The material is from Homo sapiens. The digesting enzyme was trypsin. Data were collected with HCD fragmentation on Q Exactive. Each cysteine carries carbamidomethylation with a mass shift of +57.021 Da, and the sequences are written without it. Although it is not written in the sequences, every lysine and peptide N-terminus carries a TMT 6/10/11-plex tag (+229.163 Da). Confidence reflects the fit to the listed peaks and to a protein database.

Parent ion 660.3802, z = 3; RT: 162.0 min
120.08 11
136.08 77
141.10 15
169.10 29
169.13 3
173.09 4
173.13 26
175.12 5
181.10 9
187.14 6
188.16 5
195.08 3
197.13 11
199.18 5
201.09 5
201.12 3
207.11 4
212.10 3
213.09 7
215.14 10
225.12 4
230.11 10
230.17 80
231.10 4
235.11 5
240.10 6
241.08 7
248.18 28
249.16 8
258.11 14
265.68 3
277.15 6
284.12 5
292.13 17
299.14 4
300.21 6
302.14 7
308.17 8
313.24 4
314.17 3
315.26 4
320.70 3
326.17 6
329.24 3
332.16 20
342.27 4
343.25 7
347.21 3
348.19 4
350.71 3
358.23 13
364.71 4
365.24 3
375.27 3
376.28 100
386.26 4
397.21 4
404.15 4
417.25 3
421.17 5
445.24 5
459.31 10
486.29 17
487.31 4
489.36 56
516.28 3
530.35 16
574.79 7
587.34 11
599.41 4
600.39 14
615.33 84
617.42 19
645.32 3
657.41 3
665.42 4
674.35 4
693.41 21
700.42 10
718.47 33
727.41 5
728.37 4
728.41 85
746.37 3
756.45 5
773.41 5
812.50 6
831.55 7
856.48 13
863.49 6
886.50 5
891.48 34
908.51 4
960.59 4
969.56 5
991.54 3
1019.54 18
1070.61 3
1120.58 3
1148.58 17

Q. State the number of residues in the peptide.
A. Length: 12 residues.

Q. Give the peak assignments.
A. 376.28 y1 +K; 489.36 y2 +L; 617.42 y3 +Q; 718.47 y4 +T; 831.55 y5 +L; 960.59 y6 +E; 358.23 b1 +Q; 486.29 b2 +Q; 615.33 b3 +E; 728.41 b4 +I; 891.48 b5 +Y; 1019.54 b6 +Q; 1148.58 b7 +E; 599.41 y3-H2O; 600.39 y3-NH3; 587.34 a3; 700.42 a4; 863.49 a5; 991.54 a6; 1120.58 a7; 187.14 internal LT-CO; 197.13 internal LT-H2O; 212.10 internal TQ-H2O; 215.14 internal LT; 230.11 internal TQ; 240.10 internal QE-H2O; 249.16 internal IY-CO; 258.11 internal QE; 277.15 internal IY; 292.13 internal YQ; 421.17 internal YQE; 136.08 Y immonium; 230.17 cleaved tag

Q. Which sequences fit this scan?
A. QQEIYQELTQLK (0.99)

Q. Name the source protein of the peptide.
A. CD209 antigen (CD209, Q9NNX6), residues 235 to 246.

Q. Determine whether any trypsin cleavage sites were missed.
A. Missed cleavages: none.